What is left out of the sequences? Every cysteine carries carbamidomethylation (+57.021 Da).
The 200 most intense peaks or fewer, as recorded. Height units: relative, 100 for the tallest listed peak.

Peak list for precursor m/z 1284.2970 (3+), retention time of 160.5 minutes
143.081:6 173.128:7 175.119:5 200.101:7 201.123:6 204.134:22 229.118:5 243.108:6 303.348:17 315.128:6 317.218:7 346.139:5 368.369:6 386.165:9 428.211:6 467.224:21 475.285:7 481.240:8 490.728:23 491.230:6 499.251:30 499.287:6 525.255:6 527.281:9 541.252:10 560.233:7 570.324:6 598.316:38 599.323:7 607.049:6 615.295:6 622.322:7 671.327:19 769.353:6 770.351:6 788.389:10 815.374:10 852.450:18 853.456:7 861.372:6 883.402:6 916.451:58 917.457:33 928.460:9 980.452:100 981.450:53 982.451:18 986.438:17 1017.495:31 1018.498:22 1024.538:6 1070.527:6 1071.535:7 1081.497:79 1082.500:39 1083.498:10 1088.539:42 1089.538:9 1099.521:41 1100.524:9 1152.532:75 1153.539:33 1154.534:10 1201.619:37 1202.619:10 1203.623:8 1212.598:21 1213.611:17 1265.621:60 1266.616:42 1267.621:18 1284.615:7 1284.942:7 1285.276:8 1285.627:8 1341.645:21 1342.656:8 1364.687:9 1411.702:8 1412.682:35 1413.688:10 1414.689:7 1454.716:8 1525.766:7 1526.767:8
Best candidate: AAGADLVGSDELIEAIQAGNIDFDTVIATPNM[+15.9949]M[+15.9949]GTLGK (confidence 50%); alternatively AAGADIVGSDELIEAIQAGNIDFDTVIATPNM[+15.9949]M[+15.9949]GTLGK (confidence 50%)
Mass alone cannot separate the I and L versions.
Neutral mass: 3849.869 Da
Peaks accounted for (first sequence): 980.452 (y(9)), 1081.497 (y(10)), 1152.532 (y(11)), 1265.621 (y(12)), 916.451 (y(9)-CH4SO), 981.450 (y(9) 13C), 1088.539 (y(11)-CH4SO), 1266.616 (y(12) 13C), 1099.521 (b(12)), 1082.500 (y(10) 13C), 598.316 (b(7)), 1201.619 (y(12)-CH4SO), 1412.682 (b(15)), 917.457 (y(9)-CH4SO 13C), 1153.539 (y(11) 13C), 1017.495 (y(10)-CH4SO), 499.251 (b(6)), 490.728 (y(9)++), 1018.498 (y(10)-CH4SO 13C), 204.134 (y(2)), 1341.645 (b(14)), 1212.598 (b(13)), 982.451 (y(9) 13C2), 1267.621 (y(12) 13C2), 1213.611 (b(13) 13C), 986.438 (b(11)), 1202.619 (y(12)-CH4SO 13C), 1413.688 (b(15) 13C), 1154.534 (y(11) 13C2), 1083.498 (y(10) 13C2), 541.252 (y(10)++), 1364.687 (y(13)), 1100.524 (b(12) 13C), 1089.538 (y(11)-CH4SO 13C), 386.165 (b(5)), 1203.623 (y(12)-CH4SO 13C2), 1526.767 (b(16) 13C), 481.240 (b(6)-H2O), 1342.656 (b(14) 13C), 475.285 (y(5)), 622.322 (y(6)), 599.323 (b(7) 13C), 1525.766 (b(16)), 1414.689 (b(15) 13C2), 317.218 (y(3)), 200.101 (b(3)), 883.402 (y(8)), 201.123 (y(4)-NH3++), 570.324 (a(7)), 315.128 (internal-AGAD), 769.353 (y(7)), 770.351 (y(7) 13C), 243.108 (internal-AGN), 491.230 (y(9)++ 13C), 143.081 (b(2)), 229.118 (internal-DL)

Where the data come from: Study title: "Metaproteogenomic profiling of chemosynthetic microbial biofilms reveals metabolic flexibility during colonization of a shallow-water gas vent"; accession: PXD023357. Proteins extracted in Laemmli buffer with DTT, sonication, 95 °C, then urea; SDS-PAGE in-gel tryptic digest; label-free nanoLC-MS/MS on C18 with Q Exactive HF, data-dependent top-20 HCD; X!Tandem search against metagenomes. The sample: organism: microbial mat metagenome (Epsilon- and Gammaproteobacteria); material: filamentous microbial biofilm; setting: shallow-water marine gas vent, about 3 m depth; extract: total protein, Laemmli buffer and urea, in-gel trypsin digest; method: label-free nanoLC-MS/MS, C18, Q Exactive HF, data-dependent acquisition. Proteolytic enzyme: trypsin.